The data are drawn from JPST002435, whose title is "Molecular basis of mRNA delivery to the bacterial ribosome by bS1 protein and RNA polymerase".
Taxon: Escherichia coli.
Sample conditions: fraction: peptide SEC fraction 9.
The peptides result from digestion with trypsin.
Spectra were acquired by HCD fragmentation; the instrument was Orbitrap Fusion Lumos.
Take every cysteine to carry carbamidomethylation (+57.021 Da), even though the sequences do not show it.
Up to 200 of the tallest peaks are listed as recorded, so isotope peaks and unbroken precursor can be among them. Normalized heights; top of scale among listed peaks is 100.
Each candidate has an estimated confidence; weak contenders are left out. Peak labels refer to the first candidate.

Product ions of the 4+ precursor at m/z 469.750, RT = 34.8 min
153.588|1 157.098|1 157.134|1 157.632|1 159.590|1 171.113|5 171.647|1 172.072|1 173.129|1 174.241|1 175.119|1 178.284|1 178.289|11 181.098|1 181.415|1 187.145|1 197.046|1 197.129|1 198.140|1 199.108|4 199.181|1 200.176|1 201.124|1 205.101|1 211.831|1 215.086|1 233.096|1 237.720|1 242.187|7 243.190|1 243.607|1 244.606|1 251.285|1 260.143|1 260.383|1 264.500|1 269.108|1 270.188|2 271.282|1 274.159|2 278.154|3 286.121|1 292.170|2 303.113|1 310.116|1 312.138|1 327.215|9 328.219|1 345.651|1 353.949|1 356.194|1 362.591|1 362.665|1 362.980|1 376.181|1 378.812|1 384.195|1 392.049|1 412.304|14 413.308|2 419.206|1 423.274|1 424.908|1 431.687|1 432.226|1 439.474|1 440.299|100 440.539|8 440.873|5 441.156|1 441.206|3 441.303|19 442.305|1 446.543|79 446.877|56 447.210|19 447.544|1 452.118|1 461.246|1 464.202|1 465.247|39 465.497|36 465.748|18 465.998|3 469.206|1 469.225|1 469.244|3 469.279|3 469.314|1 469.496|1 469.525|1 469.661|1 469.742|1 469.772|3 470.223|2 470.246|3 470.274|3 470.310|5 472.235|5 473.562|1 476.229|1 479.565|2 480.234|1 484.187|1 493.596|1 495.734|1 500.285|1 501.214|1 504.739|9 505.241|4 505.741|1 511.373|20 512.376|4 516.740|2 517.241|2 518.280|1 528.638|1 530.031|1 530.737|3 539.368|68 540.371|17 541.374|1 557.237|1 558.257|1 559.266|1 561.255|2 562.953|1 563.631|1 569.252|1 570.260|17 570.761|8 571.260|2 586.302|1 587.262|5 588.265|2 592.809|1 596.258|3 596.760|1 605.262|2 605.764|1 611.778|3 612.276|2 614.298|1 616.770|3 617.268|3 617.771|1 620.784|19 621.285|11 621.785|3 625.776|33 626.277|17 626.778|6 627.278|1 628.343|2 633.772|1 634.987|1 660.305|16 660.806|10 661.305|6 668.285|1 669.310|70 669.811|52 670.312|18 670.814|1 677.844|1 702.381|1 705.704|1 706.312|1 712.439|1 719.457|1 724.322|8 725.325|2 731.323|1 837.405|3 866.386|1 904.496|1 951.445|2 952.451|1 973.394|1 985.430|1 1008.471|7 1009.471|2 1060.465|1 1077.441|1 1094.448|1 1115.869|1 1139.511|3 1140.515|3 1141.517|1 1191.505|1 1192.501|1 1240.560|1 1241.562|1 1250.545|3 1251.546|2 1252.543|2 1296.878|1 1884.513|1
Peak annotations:
ion	m/z
y2 +MK	278.15
y4 +GH	472.24
y5 +D	587.26
y6 +H	724.32
y6^2	362.67
y7 +L	837.41
y7^2	419.21
y8 +N	951.45
y8^2	476.23
y9 +G	1008.47
y9^2	504.74
y10 +M	1139.51
y10^2	570.26
y11 +T	1240.56
y11^2	620.78
y12^2 +P	669.31
y12^3	446.54
y13^3 +V	479.57
b3 +RVA	327.22
b4 +L	440.30
b5 +V	539.37
b5^2	270.19
y2-18	260.14
y5-18	569.25
y6-18	706.31
y9-18^2	495.73
y10-18^2	561.26
y11-18^2	611.78
y12-18^2	660.31
b4-17	423.27
b7-18	719.46
a4	412.30
a5	511.37
precursor-18^4	465.25
precursor-17^4	465.50
int(VA)	171.11
int(GN)	172.07
int(PT-18)	181.10
int(VP)	197.13
int(PT)	199.11
int(TM-28)	205.10
int(TM-18)	215.09
int(TM)	233.10
int(HM)	269.11
int(MGN)	303.11
int(HDG)	310.12
int(DGHM)	441.16
int(PTMGN)	501.21
int(PTMGNL)	614.30
b3 isotope	328.22
a4 isotope	413.31
y12^3 isotope	446.88
y12^3 2nd isotope	447.21
y12^3 3rd isotope	447.54
precursor-17^4 isotope	465.75
precursor-17^4 2nd isotope	466.00
y9^2 isotope	505.24
y9^2 2nd isotope	505.74
a5 isotope	512.38
b5 isotope	540.37
b5 2nd isotope	541.37
y10^2 isotope	570.76
y10^2 2nd isotope	571.26
y5 isotope	588.27
y11-18^2 isotope	612.28
y11^2 isotope	621.29
y11^2 2nd isotope	621.79
y12-18^2 isotope	660.81
y12-18^2 2nd isotope	661.31
y12^2 isotope	669.81
y12^2 2nd isotope	670.31
y12^2 3rd isotope	670.81
y6 isotope	725.33
y8 isotope	952.45
y9 isotope	1009.47
y10 isotope	1140.52
y10 2nd isotope	1141.52
y11 isotope	1241.56
Peptide call: RVALVPTMGNLHDGHMK
How sure: high, 99%
Molecular formula: C80H134N26O22S2
Intensity explained: 78%
Cleavages seen: 12 of 16
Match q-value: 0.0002
Protein: Pantothenate synthetase (panC, Q8X930)
Organism: Escherichia coli
Precursor neutral mass: 1874.971 Da